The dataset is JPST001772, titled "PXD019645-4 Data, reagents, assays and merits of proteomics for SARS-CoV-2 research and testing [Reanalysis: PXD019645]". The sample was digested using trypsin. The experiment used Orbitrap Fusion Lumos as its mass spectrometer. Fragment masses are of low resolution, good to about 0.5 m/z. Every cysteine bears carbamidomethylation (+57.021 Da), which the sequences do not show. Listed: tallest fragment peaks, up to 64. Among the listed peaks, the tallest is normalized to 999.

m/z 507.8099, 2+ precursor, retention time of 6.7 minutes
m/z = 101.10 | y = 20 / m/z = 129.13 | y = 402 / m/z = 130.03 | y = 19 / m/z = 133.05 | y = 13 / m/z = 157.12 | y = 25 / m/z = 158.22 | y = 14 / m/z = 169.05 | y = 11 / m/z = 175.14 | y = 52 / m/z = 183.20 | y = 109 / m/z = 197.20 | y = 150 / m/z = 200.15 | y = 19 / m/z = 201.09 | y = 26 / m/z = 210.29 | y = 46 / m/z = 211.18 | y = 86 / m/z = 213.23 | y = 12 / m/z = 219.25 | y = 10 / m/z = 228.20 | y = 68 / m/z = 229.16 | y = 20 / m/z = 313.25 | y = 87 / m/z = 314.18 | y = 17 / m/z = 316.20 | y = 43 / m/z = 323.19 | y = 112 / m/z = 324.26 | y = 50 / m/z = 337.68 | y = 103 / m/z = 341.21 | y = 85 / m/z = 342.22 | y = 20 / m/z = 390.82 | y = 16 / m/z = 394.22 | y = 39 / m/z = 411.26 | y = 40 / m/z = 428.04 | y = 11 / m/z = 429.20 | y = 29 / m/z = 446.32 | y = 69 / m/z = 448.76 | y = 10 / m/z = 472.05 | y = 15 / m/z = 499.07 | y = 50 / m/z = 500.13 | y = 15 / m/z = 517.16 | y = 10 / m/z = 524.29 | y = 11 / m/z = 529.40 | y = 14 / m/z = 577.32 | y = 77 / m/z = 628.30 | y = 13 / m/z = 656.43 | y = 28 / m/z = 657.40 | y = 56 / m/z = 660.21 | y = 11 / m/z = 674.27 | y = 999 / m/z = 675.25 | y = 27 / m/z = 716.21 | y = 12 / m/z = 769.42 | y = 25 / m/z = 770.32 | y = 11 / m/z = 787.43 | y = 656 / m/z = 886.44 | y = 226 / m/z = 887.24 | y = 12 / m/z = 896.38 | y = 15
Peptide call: KVLPMSIAR (confidence 0.99)
Chemical formula: C45H83N13O11S
Share of listed intensity explained: 69%
Bonds covered: 7 of 8
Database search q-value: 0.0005
Observed mass: 1013.605 Da
Annotated peaks:
- 101.10: a1
- 157.12: y1-H2O
- 175.14: y1
- 210.29: b2-H2O
- 211.18: b2-NH3
- 313.25: a3
- 323.19: b3-H2O
- 337.68: y6^2
- 341.21: b3 or y3-H2O
- 394.22: y7^2
- 429.20: y4-NH3
- 446.32: y4
- 577.32: y5
- 656.43: b6
- 657.40: y6-NH3
- 674.27: y6
- 675.25: y6+i
- 787.43: y7
- 886.44: y8
- 887.24: y8+i